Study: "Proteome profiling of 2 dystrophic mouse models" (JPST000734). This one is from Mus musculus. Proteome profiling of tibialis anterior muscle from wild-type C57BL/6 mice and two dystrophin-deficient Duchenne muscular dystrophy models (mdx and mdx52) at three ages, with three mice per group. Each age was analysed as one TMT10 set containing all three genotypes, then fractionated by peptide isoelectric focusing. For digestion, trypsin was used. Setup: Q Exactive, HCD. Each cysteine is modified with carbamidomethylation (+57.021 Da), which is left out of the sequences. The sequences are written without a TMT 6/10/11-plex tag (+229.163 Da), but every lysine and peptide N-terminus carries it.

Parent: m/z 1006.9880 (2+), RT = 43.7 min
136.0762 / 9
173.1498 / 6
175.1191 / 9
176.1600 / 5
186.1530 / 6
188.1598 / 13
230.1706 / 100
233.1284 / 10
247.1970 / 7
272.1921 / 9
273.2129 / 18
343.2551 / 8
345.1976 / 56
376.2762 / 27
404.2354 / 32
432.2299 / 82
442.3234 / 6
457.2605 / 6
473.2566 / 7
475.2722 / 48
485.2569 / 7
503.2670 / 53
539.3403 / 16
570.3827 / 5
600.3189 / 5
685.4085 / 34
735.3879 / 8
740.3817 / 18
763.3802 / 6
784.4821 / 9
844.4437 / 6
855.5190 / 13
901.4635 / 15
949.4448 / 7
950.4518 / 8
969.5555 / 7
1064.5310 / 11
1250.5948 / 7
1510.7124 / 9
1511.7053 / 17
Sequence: DSAPYGEYGSW[Dioxidation]YK
Chance of being right: 0.90
Mods: dioxidation on W11
Elemental formula: C87[13C]8H131N17[15N]2O29
Cleavages seen: 10 of 12
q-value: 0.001
Stretches of unproven order: G6-E7, S10-W11
Peak annotations:
* 136.0762 = Y immonium
* 230.1706 = intact tag
* 345.1976 = b1
* 376.2762 = y1
* 404.2354 = a2
* 432.2299 = b2
* 475.2722 = a3
* 485.2569 = b3-H2O
* 503.2670 = b3
* 539.3403 = y2
* 600.3189 = b4
* 735.3879 = a5
* 740.3817 = y3-NH3
* 763.3802 = b5
* 844.4437 = y4
* 901.4635 = y5
* 949.4448 = b7
* 950.4518 = b7 13C
* 1064.5310 = y6
* 1250.5948 = y8
* 1510.7124 = y10
* 1511.7053 = y10 13C